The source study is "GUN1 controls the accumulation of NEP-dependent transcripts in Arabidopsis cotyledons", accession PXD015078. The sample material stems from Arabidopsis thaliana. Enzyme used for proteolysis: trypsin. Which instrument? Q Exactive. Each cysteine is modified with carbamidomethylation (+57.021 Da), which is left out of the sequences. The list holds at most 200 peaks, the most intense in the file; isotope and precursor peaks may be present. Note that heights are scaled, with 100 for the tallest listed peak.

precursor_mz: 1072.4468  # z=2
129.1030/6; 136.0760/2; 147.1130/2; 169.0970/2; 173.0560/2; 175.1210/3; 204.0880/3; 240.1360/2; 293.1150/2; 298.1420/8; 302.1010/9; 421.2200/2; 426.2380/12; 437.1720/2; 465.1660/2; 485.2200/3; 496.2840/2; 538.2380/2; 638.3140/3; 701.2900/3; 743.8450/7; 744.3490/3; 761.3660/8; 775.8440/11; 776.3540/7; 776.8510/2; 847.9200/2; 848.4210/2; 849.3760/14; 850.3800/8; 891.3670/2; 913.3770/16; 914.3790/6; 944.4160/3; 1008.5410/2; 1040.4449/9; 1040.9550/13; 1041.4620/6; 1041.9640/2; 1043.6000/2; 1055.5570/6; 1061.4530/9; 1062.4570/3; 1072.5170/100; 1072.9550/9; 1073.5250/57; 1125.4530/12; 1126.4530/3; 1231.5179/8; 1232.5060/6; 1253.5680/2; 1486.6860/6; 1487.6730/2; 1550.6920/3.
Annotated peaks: [(175.1210, "y(1)"), (485.2200, "y(3)"), (701.2900, "y(5)"), (913.3770, "y(7)"), (1125.4530, "y(9)"), (1253.5680, "y(10)"), (1550.6920, "y(13)"), (775.8440, "y(13)(2+)"), (173.0560, "b(2)"), (302.1010, "b(3)"), (465.1660, "b(4)"), (1231.5179, "b(11)"), (421.2200, "y(3)-CH4SO"), (849.3760, "y(7)-CH4SO"), (1061.4530, "y(9)-CH4SO"), (1486.6860, "y(13)-CH4SO"), (743.8450, "y(13)-CH4SO(2+)"), (437.1720, "a(4)"), (1040.4449, "prec-CH4SO(2+)"), (298.1420, "int(EPA)"), (426.2380, "int(PAEK)"), (638.3140, "int(PAEKPD)"), (136.0760, "immonium Y"), (744.3490, "y(13)-CH4SO(2+) isotope"), (850.3800, "y(7)-CH4SO isotope"), (914.3790, "y(7) isotope"), (1040.9550, "prec-CH4SO(2+) isotope"), (1041.4620, "prec-CH4SO(2+) 2nd isotope"), (1041.9640, "prec-CH4SO(2+) 3rd isotope"), (1062.4570, "y(9)-CH4SO isotope"), (1126.4530, "y(9) isotope")]
Candidate: DGEYEPAEKPDPDTDYM[Oxidation]R, probability 0.99
Chemical formula: C90H130N22O37S; Theoretical neutral mass: 2142.8688 Da; Precursor error: +4.8 ppm; Backbone bonds with an ion: 10 of 17; Residues whose order the peaks leave open: D1-G2, P6-E8, P10-D11, P12-D13, T14-D15, Y16-M17